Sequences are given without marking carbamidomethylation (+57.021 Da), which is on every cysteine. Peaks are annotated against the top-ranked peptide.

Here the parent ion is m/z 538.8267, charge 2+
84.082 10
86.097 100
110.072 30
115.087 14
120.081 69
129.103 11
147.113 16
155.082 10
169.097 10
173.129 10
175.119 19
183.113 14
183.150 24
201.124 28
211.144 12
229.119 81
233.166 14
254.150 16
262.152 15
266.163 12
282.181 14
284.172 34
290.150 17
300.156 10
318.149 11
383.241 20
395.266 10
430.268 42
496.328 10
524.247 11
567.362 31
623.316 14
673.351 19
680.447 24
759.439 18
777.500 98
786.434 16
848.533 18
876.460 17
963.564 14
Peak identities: 84.082 (Imm-K-NH3), 86.097 (Imm-L/I), 110.072 (Imm-H), 129.103 (y1-H2O), 147.113 (y1), 169.097 (internal AP), 183.150 (internal PL-CO), 201.124 (a2), 211.144 (internal PL), 229.119 (b2), 266.163 (y2-H2O), 282.181 (internal APL), 284.172 (y2), 300.156 (b3), 383.241 (y3), 395.266 (internal PLAI), 496.328 (y4), 567.362 (y5), 680.447 (y6), 777.500 (y7), 848.533 (y8), 963.564 (y9)
Top candidate: LDAPLAIVHK - 0.99
Elemental formula: C50H85N13O13 | Precursor mass error: -0.1 ppm | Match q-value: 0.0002 | Neutral mass: 1075.639 Da | Stretches of unproven order: none

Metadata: Organism of origin: Streptomyces rimosus subsp. rimosus. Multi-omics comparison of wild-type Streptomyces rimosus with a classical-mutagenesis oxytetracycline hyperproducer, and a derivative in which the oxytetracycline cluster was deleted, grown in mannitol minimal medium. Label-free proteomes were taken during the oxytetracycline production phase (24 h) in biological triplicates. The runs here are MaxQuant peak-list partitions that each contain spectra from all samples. Protease for the digest: trypsin. The instrument used was Q Exactive HF. The software merged each recognised isotope cluster into one peak at charge 1.